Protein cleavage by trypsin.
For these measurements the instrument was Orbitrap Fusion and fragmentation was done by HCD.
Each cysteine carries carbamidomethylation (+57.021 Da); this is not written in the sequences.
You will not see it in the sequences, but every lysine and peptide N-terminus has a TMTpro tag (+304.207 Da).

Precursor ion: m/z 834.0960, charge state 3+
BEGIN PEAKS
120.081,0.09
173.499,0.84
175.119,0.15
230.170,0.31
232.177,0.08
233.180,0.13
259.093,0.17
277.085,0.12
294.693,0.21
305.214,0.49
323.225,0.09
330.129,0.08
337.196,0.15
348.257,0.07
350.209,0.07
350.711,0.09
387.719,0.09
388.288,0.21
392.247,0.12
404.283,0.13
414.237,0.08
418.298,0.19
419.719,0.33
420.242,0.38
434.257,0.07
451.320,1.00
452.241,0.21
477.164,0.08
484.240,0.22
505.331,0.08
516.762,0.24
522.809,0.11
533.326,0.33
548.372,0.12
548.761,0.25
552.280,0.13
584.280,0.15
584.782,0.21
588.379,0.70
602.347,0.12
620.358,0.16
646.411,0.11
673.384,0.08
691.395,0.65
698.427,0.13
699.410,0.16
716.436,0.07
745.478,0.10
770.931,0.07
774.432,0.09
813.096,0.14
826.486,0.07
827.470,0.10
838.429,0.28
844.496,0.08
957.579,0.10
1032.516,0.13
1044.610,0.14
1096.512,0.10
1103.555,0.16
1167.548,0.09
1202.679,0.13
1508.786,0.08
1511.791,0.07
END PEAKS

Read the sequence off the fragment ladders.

The precursor, m/z 834.0960 with charge state 3+, has neutral mass 2499.266 Da.

The y ions, taken from the C-terminus, build up from water plus a proton (19.018):
y1 451.320: +432.302 = K(+304.21)
y2 588.379: +137.059 = H
y3 716.436: +128.057 = Q
y4 844.496: +128.060 = Q
y5 957.579: +113.083 = L/I
y6 1044.610: +87.031 = S
y8 1202.679: +158.069 = a gap, perhaps A + S, or G + T
Step from the last y ion to MH+: 1297.59 = an unread stretch

b ladder, starting at 1.007 for a proton, read from the N-terminus:
b1 420.242: +419.235 = D with the terminal +304.21
b2 533.326: +113.084 = L/I
b3 620.358: +87.032 = S
b4 691.395: +71.037 = A
b5 838.429: +147.034 = M(+15.99)
b7 1096.512: +258.083 = maybe E + E
b8 1167.548: +71.036 = A

Given the precursor mass, the b ion at 1167.548 and the y ion at 1202.679 break bonds that are 131.05 apart: M

These singly charged ions give only part of the sequence: DLSAM[Oxidation][258.083]AM[158.069]SLQQHK. Read L as L or I.

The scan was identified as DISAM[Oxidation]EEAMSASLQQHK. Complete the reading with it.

Gap 258.083 -> EE (258.085)
Gap 158.069 -> SA (158.069)
Peptide mass: 2499.259 Da (calculated).

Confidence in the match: confident
Assigned peaks: 451.320 -> y1 | 588.379 -> y2 | 691.395 -> b4 | 305.214 -> tag ion | 420.242 -> b1 | 533.326 -> b2 | 838.429 -> b5 | 294.693 -> y2²⁺ | 259.093 -> internal EE | 1103.555 -> b8-CH4SO | 699.410 -> y3-NH3 | 620.358 -> b3 | 1044.610 -> y6 | 1202.679 -> y8 | 698.427 -> y3-H2O | 1032.516 -> b7-CH4SO | 602.347 -> b3-H2O | 277.085 -> internal M[Oxidation]E | 392.247 -> a1 | 522.809 -> y6²⁺ | 827.470 -> y4-NH3 | 1096.512 -> b7 | 957.579 -> y5 | 774.432 -> b5-CH4SO | 1167.548 -> b8 | 505.331 -> a2 | 330.129 -> internal EEA | 477.164 -> internal AM[Oxidation]EE | 673.384 -> b4-H2O | 844.496 -> y4 | 414.237 -> y4-NH3²⁺ | 716.436 -> y3 | 826.486 -> y4-H2O | 350.209 -> y3-NH3²⁺